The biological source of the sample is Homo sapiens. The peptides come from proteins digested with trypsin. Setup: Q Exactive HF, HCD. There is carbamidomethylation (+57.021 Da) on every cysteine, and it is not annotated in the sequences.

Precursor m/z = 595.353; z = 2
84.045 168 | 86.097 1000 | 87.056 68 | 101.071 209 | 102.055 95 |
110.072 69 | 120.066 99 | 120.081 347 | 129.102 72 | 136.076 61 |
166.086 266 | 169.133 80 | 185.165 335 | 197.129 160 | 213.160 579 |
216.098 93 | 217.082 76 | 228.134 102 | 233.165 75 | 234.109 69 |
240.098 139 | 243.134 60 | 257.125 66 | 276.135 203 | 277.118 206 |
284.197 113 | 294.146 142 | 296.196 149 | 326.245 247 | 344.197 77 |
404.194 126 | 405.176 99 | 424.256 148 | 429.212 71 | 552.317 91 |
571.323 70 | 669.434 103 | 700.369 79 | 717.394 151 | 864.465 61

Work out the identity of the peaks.
166.09 [y_1], 294.15 [y_2], 717.39 [y_6], 864.47 [y_7], 213.16 [b_2], 326.25 [b_3], 669.43 [b_6], 276.14 [y_2-H2O], 277.12 [y_2-NH3], 404.19 [y_3-H2O], 405.18 [y_3-NH3], 700.37 [y_6-NH3], 185.17 [a_2], 169.13 [PV-CO internal], 197.13 [PV internal], 228.13 [VQ internal], 257.13 [QQ internal], 296.20 [PVV internal], 344.20 [FPV internal], 424.26 [PVVQ internal], 552.32 [PVVQQ internal], 84.05 [imm(Q-NH3)], 86.10 [imm(L/I)], 101.07 [imm(Q)], 120.08 [imm(F)]

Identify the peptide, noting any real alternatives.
{"VLIFPVVQQF": "near certain, 99%"}